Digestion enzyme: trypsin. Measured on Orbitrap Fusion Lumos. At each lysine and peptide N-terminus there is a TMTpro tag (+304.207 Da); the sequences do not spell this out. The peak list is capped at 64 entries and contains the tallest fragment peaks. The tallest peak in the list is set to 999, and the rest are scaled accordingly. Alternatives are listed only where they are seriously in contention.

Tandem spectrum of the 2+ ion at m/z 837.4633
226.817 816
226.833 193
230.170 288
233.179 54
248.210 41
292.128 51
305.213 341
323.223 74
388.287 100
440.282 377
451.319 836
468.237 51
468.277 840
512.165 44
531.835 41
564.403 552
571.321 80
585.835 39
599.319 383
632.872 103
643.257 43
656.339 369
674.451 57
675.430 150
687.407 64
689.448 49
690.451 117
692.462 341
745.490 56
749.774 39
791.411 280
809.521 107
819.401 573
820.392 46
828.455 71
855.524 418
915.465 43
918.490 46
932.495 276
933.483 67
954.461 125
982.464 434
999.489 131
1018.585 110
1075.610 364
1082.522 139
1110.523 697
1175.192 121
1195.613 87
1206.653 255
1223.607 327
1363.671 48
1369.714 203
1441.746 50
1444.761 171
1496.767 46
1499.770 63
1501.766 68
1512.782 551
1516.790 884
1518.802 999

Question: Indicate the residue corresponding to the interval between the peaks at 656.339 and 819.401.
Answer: The match is tyrosine (Y): gap 163.062, residue mass 163.063.

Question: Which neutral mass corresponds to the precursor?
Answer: Computed: 1672.912 Da. Method: (m/z − 1.00728) × 2.

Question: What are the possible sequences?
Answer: YMGYYQLK [99%]

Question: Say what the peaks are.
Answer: int. YQ 292.128, cleaved tag 305.213, a1 440.282, y1 451.319, b1 468.277, y2 564.403, a2 571.321, b2 599.319, b3 656.339, y3-H2O 674.451, y3-NH3 675.430, y3 692.462, a4 791.411, b4 819.401, parent-H2O^2 828.455, y4 855.524, b5 982.464, y5 1018.585, y6 1075.610, a6 1082.522, b6 1110.523, a7 1195.613, y7 1206.653, b7 1223.607

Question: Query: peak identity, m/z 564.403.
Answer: m/z 564.403 corresponds to y2, i.e. the last 2 residues (LK), charge 1+.

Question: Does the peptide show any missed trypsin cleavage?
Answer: Missed sites: 0.

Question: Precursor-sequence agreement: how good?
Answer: The m/z should be 837.4645 in theory, so the error is -1.4 ppm.